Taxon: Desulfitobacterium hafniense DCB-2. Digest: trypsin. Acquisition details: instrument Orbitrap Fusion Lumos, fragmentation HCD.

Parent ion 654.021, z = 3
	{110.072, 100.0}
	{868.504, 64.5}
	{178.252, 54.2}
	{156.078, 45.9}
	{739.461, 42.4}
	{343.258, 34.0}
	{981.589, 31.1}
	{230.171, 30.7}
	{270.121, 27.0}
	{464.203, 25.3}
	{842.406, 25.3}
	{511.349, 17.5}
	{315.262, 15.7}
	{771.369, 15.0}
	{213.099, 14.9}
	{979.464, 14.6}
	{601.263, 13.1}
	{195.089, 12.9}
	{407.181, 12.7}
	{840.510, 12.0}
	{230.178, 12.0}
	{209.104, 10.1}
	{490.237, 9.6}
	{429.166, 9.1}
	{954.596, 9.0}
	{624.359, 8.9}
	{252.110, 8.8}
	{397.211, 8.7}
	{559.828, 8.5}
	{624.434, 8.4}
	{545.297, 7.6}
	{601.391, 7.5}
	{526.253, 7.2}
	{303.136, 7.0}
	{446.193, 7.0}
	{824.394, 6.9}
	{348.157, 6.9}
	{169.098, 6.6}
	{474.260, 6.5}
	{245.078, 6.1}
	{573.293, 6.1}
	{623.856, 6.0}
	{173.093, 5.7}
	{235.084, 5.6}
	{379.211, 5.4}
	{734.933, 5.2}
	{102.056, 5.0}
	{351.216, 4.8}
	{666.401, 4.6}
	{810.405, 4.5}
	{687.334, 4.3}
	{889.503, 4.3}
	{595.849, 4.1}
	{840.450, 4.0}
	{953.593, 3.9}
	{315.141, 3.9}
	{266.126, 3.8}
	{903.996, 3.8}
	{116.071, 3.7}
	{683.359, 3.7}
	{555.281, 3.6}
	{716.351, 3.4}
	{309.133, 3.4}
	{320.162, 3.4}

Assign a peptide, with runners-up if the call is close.
[TMT6plex]-LPALDEIHAGLHGHGGH, probability 0.99

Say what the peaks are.
| m/z | ion |
|---|---|
| 156.078 | y1 +H |
| 213.099 | y2 +G |
| 270.121 | y3 +G |
| 407.181 | y4 +H |
| 464.203 | y5 +G |
| 601.263 | y6 +H |
| 771.369 | y8 +GL |
| 842.406 | y9 +A |
| 979.464 | y10 +H |
| 490.237 | y10²⁺ |
| 343.258 | b1 +[TMT6plex]-L |
| 511.349 | b3 +PA |
| 624.434 | b4 +L |
| 739.461 | b5 +D |
| 868.504 | b6 +E |
| 981.589 | b7 +I |
| 559.828 | b8²⁺ +H |
| 623.856 | b10²⁺ +AG |
| 195.089 | y2-H2O |
| 252.110 | y3-H2O |
| 716.351 | y14-H2O²⁺ |
| 315.262 | a1 |
| 840.510 | a6 |
| 953.593 | a7 |
| 169.098 | internal-PA |
| 209.104 | internal-HA |
| 245.078 | internal-DE |
| 266.126 | internal-HAG |
| 309.133 | internal-GHGG |
| 379.211 | internal-IHAG |
| 397.211 | internal-PALD |
| 526.253 | internal-PALDE |
| 102.056 | imm(E) |
| 110.072 | imm(H) |
| 230.171 | cleaved tag |
| 624.359 | b10²⁺ 13C |

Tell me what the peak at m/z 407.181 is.
The ion y4 accounts for m/z 407.181: the last 4 residues (HGGH), charge 1+.